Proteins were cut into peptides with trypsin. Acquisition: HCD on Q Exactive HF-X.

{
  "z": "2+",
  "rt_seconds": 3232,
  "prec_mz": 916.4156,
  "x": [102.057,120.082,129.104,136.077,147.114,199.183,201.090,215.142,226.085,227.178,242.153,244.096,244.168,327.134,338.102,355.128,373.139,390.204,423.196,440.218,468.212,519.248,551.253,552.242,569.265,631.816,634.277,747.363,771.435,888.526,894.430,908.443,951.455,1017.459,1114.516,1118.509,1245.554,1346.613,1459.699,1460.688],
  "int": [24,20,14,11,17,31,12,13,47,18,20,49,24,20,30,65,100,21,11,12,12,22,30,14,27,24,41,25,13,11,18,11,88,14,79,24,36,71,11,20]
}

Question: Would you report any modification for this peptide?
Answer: No, nothing to report.

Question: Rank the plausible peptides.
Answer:
1. ENEITMYGFIDENEK | 99%

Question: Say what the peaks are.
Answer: a1 102.057, Imm-F 120.082, y1-18 129.104, Imm-Y 136.077, y1 147.114, internal IT 215.142, b2-18 226.085, b2 244.096, b3-18 355.128, b3 373.139, y3 390.204, b4-18 468.212, y4 519.248, b5-18 569.265, y5 634.277, y6 747.363, y7 894.430, y8 951.455, y9 1114.516, y10 1245.554, y11 1346.613, y12 1459.699

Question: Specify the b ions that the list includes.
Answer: b2 and b3.

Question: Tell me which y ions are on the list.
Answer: y1, y3, y4, y5, y6, y7, y8, y9, y10, y11 and y12.

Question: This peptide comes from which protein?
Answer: Holliday junction branch migration complex subunit RuvA (ruvA, A0AB35FY46, Leuconostoc gelidum), residues 53 to 67; it is shared, with other genes numbering 1.

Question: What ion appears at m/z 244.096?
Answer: m/z 244.096: b2, the first 2 residues (EN), charge 1+.